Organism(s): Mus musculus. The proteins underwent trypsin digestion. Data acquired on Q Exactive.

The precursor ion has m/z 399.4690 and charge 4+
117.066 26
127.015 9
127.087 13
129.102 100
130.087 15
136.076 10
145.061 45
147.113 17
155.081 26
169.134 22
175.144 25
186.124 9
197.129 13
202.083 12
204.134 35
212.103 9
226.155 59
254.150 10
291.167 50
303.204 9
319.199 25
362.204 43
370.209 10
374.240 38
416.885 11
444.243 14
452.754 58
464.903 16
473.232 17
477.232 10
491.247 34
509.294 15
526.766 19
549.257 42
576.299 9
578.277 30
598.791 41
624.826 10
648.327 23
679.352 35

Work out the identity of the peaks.
147.113 = y1; 204.134 = y2; 291.167 = y3; 362.204 = y4; 491.247 = y5; 578.277 = y6; 226.155 = b2; 452.754 = b8 2+; 509.294 = b9 2+; 129.102 = y1-H2O; 130.087 = y1-NH3; 186.124 = y2-H2O; 473.232 = y5-H2O; 444.243 = b8-NH3 2+; 679.352 = int(PKPNQN)

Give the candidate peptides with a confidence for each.
PKPKPNQNLSEASGK
Probability: 0.99
Not ruled out: none

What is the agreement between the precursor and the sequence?
Referenced to the computed m/z of 399.4691, the error is -0.4 ppm.

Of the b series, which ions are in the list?
b2, b8 and b9.